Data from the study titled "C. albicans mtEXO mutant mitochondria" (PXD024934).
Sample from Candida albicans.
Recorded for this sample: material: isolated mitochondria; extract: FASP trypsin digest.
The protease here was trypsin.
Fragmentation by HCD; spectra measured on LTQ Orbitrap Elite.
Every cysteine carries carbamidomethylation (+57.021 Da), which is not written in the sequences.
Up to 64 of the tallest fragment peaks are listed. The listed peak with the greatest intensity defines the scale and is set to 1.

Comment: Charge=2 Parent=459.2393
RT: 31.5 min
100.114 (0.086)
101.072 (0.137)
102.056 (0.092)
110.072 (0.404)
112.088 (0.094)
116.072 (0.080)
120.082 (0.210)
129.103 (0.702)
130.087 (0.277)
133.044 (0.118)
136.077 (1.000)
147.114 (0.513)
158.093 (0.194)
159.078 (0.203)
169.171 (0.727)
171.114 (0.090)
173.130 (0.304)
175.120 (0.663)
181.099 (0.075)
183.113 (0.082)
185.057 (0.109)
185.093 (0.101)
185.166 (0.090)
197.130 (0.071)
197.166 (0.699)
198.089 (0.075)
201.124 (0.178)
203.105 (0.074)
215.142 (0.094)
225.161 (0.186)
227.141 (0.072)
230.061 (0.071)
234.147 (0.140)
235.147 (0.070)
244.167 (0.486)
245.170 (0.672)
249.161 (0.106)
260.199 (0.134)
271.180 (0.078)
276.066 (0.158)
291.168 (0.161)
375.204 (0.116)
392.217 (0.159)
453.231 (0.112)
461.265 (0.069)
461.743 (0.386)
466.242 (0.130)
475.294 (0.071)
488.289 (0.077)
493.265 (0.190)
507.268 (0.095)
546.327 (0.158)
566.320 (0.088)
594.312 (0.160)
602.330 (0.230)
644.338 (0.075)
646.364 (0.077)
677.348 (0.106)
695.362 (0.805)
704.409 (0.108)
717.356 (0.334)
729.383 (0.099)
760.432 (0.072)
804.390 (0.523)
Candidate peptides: {"LSDNLEAR": "almost certain, 99%"}
PTMs: none | Chemical formula: C37H64N12O15 | Error: +2.9 ppm | Backbone bonds with an ion: 6 of 7 | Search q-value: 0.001 | From protein: CCR4-NOT core subunit (CAALFM_C703840WA, A0A1D8PRG1) | Location: 283-290 | Protein's organism: Candida albicans | Residues whose order the peaks leave open: E6-A7
Fragment annotation:
* 102.056 = E immonium
* 112.088 = R-NH3 immonium
* 158.093 = y1-NH3+
* 173.130 = a2+
* 175.120 = y1+
* 183.113 = b2-H2O+
* 201.124 = b2+
* 375.204 = y3+
* 488.289 = y4+
* 602.330 = y5+
* 717.356 = y6+
* 804.390 = y7+